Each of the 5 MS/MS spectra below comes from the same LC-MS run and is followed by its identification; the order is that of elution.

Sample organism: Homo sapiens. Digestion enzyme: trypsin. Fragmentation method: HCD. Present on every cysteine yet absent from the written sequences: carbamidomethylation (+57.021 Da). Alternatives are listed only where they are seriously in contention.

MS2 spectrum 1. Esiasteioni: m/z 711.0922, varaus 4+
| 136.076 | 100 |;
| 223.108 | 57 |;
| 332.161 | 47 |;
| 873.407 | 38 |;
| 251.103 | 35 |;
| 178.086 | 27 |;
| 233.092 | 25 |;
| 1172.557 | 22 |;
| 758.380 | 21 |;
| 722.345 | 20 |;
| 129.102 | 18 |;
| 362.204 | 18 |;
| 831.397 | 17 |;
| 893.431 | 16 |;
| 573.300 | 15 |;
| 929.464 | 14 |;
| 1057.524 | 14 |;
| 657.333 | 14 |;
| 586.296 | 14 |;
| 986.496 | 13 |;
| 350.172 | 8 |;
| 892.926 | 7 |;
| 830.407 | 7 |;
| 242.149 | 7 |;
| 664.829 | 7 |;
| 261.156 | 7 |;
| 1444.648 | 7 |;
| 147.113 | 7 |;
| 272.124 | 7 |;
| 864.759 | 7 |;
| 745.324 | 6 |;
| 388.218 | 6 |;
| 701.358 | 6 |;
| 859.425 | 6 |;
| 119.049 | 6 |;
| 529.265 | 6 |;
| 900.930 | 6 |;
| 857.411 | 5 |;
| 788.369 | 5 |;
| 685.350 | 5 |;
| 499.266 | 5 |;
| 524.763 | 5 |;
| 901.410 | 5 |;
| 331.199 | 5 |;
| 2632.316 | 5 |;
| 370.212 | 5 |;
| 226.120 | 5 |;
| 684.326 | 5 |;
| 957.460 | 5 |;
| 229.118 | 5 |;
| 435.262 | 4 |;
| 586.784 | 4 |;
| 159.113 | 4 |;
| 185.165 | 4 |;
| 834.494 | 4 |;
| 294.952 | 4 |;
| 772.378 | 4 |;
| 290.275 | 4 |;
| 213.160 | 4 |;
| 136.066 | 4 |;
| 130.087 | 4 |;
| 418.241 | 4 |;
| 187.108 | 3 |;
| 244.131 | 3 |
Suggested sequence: YSVLQQHAEANGVDGVDALDTASHTNK with an M+1 precursor, highly likely, 90%
Elemental formula: C119H186N36O45
Stretches of unproven order: Y1-S2, L4-A8, N11-V13, G15-V16
Matched peaks:
- 129.102: y1-H2O
- 130.087: y1-NH3
- 136.076: imm(Y)
- 147.113: y1
- 159.113: internal SV-CO
- 185.165: internal VL-CO
- 187.108: internal SV
- 213.160: internal VL
- 223.108: a2
- 229.118: internal LD
- 233.092: b2-H2O
- 242.149: internal LQ
- 244.131: y2-NH3
- 251.103: b2
- 261.156: y2
- 272.124: internal AEA
- 332.161: b3-H2O
- 350.172: b3
- 362.204: y3
- 370.212: internal LQQ
- 499.266: y4
- 529.265: y10^2
- 573.300: b5-H2O
- 586.296: y5
- 586.784: y11^2
- 657.333: y6
- 664.829: y13^2
- 701.358: b6-H2O
- 722.345: y14^2
- 758.380: y7
- 857.411: y17^2
- 873.407: y8
- 892.926: y18^2
- 893.431: y18^2 iso1
- 957.460: y19^2
- 986.496: y9
- 1057.524: y10
- 1172.557: y11

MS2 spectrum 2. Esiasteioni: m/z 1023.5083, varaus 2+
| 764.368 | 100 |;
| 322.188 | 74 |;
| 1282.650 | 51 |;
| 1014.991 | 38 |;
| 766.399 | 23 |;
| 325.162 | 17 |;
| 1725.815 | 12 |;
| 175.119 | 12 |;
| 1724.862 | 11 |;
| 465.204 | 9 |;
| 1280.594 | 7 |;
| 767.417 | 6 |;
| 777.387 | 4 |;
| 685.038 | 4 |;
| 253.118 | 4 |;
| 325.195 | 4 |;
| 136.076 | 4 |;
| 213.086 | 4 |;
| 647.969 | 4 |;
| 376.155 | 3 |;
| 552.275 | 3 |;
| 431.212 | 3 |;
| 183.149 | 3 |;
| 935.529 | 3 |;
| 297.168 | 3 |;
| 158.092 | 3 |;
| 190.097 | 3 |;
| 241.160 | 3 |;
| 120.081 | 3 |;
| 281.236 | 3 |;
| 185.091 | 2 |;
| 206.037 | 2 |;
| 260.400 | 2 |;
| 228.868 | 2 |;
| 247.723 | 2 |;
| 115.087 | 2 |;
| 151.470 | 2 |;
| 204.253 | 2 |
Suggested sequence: (pyro)-QGRPLNDMKQELTTEFR, highly likely, 90%
Elemental formula: C87H140N26O29S
Precursor error: +1.0 ppm
Stretches of unproven order: Q1-R3, P4-D7, M8-E11, L12-T13, T14-E15
Matched peaks:
- 120.081: imm(F)
- 158.092: y1-NH3
- 175.119: y1
- 297.168: a3
- 322.188: y2
- 325.162: b3
- 552.275: y4
- 764.368: b7
- 766.399: y6
- 1014.991: p-NH3^2
- 1280.594: b11
- 1282.650: y10

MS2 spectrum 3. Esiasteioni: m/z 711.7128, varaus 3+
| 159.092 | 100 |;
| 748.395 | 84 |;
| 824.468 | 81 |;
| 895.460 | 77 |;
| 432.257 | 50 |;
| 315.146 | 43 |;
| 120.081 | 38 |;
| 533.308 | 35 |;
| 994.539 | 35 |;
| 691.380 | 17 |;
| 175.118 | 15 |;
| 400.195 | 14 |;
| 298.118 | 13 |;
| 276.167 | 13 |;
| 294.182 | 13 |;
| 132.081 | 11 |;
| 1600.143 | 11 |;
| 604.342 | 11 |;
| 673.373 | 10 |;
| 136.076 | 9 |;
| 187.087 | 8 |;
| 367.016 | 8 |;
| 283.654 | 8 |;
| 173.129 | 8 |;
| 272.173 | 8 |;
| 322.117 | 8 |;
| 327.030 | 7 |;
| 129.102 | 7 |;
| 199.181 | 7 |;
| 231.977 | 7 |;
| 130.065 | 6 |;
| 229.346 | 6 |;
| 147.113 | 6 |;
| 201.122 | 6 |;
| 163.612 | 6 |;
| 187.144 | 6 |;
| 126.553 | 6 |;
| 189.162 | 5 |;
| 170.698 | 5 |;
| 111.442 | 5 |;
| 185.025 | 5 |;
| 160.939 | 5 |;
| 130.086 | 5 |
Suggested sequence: RQDPTLLWQVFGSATGVTR with an M+1 precursor, highly likely, 90%
Elemental formula: C95H150N28O28
Stretches of unproven order: R1-D3, P4-L7, W8-Q9, G16-V17
Matched peaks:
- 120.081: imm(F)
- 159.092: imm(W)
- 173.129: internal VT-CO
- 175.118: y1
- 201.122: internal VT
- 276.167: y2
- 315.146: internal WQ
- 400.195: b3
- 432.257: y4
- 533.308: y5
- 604.342: y6
- 673.373: y7-H2O
- 691.380: y7
- 748.395: y8
- 824.468: b7
- 895.460: y9
- 994.539: y10

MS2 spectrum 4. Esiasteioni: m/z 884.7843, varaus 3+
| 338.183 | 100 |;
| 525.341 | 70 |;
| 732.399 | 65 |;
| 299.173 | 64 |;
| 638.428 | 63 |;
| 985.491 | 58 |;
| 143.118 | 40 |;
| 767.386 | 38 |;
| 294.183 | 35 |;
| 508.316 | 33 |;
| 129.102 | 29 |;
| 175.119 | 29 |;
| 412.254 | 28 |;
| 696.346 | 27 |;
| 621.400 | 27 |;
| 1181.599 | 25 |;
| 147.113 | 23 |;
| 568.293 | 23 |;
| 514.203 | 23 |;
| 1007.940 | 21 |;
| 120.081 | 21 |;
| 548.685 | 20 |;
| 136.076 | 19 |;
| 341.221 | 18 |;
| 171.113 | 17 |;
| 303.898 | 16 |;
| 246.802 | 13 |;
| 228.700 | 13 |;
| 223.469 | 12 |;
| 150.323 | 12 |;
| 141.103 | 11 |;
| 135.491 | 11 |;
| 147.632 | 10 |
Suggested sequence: IANIIIPANDDPYGTVAFAQMVYR, highly likely, 90%
Elemental formula: C121H186N30O35S
Precursor error: -4.0 ppm
Stretches of unproven order: I1-N3, P7-V16, A17-F18, M21-V22
Matched peaks:
- 120.081: imm(F)
- 136.076: imm(Y)
- 143.118: internal VA-CO
- 171.113: internal VA
- 175.119: y1
- 299.173: b3
- 338.183: y2
- 341.221: internal NII
- 412.254: b4
- 508.316: b5-NH3
- 525.341: b5
- 568.293: y4
- 621.400: b6-NH3
- 638.428: b6
- 696.346: y5
- 767.386: y6
- 985.491: y8

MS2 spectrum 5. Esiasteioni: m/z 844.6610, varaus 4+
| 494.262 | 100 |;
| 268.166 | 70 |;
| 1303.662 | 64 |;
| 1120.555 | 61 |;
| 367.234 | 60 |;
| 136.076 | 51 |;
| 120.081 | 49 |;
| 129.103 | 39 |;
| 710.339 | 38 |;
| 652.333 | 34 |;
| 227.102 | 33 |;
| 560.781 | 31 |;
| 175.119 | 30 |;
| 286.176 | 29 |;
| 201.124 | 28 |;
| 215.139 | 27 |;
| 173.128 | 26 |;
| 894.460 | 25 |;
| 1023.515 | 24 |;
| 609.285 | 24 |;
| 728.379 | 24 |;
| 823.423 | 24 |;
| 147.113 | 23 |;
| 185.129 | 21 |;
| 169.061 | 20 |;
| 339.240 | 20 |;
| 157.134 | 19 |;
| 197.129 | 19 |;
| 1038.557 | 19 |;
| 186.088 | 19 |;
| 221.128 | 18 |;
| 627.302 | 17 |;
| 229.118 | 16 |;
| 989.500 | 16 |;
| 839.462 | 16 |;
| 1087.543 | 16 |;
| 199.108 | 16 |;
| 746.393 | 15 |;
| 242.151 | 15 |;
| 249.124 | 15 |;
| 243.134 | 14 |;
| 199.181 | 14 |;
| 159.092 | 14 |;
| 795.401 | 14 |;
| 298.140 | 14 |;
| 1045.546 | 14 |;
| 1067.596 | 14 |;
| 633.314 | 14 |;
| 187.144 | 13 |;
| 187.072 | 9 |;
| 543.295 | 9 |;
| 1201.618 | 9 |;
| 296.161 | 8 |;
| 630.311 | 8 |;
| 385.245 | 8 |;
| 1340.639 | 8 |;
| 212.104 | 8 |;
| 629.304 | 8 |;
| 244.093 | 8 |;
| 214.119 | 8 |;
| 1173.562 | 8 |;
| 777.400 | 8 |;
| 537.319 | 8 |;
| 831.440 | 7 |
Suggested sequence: GQPFGAAVSTAGEVVFQTGMVGYPEALTDPSYK with an M+1 precursor, highly likely, 85%
Elemental formula: C152H228N36O49S
Stretches of unproven order: G1-Q2, P3-A7, S9-E13, V14-V21, G22-Y23, P24-E25, S31-Y32
Matched peaks:
- 120.081: imm(F)
- 129.103: y1-H2O
- 136.076: imm(Y)
- 147.113: y1
- 169.061: b2-NH3
- 186.088: b2
- 199.108: y3^2
- 242.151: internal AAV
- 268.166: internal ALT-H2O
- 286.176: internal ALT
- 298.140: internal PEA
- 494.262: y4
- 543.295: internal PFGAAV
- 560.781: y10^2
- 609.285: y5
- 627.302: internal PEALTD
- 629.304: b7
- 630.311: b7 iso1
- 633.314: y11-H2O^2
- 710.339: y6
- 728.379: b8
- 823.423: y7
- 894.460: y8
- 1120.555: y10
- 1173.562: b13
- 1340.639: y12